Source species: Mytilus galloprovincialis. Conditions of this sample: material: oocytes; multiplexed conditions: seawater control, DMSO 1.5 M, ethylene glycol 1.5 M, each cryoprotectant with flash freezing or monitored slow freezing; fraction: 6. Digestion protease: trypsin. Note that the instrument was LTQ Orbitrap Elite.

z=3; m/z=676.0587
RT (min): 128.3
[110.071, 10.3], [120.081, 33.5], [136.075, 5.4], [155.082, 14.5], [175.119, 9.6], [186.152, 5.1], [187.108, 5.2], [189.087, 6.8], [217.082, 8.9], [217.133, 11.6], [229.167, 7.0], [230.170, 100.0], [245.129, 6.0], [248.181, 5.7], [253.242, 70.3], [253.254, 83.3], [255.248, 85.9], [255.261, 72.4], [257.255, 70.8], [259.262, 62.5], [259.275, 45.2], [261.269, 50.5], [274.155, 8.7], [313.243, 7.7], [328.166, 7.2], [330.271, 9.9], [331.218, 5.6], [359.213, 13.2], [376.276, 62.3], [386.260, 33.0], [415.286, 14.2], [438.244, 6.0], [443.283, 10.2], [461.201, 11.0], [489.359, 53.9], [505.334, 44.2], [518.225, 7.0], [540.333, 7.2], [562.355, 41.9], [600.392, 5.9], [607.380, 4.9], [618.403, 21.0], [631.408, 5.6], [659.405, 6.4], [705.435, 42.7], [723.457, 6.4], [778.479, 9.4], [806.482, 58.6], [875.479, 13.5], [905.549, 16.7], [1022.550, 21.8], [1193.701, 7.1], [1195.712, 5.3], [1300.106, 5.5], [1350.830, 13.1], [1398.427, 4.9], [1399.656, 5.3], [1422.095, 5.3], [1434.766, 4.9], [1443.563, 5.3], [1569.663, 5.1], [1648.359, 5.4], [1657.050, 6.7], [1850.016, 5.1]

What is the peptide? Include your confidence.
FK[+229.1629]GPFTDVVTSELK[+229.1629]
Assignment confidence: 0.99

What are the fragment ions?
* 120.081 = imm F
* 230.170 = cleaved tag
* 376.276 = y1+
* 461.201 = int(PFTD)
* 489.359 = y2+
* 505.334 = b2+
* 562.355 = b3+
* 600.392 = y3-H2O+
* 618.403 = y3+
* 659.405 = b4+
* 705.435 = y4+
* 778.479 = a5+
* 806.482 = b5+
* 905.549 = y6+
* 1022.550 = b7+

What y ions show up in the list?
y1, y2, y3, y4 and y6.

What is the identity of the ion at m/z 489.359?
m/z 489.359 is due to y2+, that is, the last 2 residues (LK), charge 1+.